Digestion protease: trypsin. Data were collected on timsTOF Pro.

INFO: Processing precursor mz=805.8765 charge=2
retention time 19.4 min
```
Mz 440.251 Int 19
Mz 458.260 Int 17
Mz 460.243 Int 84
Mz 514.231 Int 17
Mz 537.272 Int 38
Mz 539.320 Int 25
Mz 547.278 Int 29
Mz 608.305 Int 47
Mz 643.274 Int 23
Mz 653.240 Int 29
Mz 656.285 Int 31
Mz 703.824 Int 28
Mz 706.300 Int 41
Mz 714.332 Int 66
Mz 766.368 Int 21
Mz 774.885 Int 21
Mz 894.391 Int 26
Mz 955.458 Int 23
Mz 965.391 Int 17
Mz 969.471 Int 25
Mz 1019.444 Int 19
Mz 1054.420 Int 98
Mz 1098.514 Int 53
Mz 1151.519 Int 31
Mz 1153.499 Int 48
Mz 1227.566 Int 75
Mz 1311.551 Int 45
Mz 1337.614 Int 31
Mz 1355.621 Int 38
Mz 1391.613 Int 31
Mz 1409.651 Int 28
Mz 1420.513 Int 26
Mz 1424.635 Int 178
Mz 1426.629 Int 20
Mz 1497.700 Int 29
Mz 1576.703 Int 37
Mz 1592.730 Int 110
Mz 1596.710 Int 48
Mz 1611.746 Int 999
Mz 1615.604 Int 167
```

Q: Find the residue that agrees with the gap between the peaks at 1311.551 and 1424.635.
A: Delta = 113.084; match: leucine or isoleucine (L/I) (residue mass 113.084).

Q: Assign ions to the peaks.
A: y4 (460.243) | y5 +S (547.278) | y8 +EM(+15.99)A (894.391) | y9 +C(+57.02) (1054.420) | y10 +V (1153.499) | y12 +GT (1311.551) | y12++ (656.285) | y13 +L (1424.635) | b5 (458.260) | b11 (1151.519) | y13-H2O++ (703.824) | b5-H2O (440.251) | b6-H2O (539.320)

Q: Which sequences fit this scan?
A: SVLGTVC(+57.02)EM(+15.99)ASPESK, near certain, 99%
Probably mixed in: NAAQEETM(+15.99)IAEFNK, 2+, precursor 806.38. Ions: b5 (514.231) | y4 (537.272) | y5 (608.305) | b6 (643.274) | y8 (969.471) | y9 (1098.514) | y10 (1227.566) | y11 (1355.621) | y13 (1497.700)